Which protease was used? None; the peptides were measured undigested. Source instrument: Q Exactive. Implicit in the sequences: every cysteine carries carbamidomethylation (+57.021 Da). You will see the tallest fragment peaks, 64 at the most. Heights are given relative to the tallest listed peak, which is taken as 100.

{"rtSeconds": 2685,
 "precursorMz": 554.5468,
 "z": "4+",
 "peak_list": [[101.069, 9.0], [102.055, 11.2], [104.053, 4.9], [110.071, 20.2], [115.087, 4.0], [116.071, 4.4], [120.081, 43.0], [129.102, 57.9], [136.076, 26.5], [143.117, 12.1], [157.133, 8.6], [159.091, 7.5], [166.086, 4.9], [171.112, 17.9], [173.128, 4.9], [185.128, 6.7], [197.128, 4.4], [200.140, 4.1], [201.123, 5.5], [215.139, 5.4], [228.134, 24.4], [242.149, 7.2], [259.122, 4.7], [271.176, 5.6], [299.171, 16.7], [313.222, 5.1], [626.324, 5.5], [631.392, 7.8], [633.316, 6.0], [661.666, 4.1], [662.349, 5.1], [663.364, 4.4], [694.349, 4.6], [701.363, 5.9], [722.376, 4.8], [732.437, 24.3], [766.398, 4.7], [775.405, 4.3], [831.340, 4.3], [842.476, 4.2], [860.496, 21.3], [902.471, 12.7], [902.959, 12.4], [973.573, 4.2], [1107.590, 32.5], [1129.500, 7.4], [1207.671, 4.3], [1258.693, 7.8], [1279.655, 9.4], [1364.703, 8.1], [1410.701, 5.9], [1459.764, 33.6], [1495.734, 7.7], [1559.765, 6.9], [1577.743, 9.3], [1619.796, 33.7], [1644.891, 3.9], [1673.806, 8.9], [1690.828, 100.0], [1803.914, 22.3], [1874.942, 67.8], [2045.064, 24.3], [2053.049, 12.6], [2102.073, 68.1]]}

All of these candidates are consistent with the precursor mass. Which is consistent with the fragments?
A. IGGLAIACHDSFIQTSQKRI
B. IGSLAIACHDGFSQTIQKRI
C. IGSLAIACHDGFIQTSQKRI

A - IGGLAIACHDSFIQTSQKRI.

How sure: near certain
Peaks accounted for: 101.069 -> immonium Q, 110.071 -> immonium H, 120.081 -> immonium F, 143.117 -> a2, 157.133 -> int. LA-CO, 171.112 -> b2, 185.128 -> int. LA, 200.140 -> a3, 228.134 -> b3, 242.149 -> int. IQ, 271.176 -> y2-NH3, 299.171 -> int. GGLA, 631.392 -> y5, 701.363 -> y19³⁺, 732.437 -> y6, 842.476 -> y7-H2O, 860.496 -> y7, 902.471 -> y15²⁺, 973.573 -> y8, 1207.671 -> y10, 1459.764 -> y12, 1619.796 -> y13, 1673.806 -> y14-NH3, 1690.828 -> y14, 1803.914 -> y15, 1874.942 -> y16, 2045.064 -> y18, 2102.073 -> y19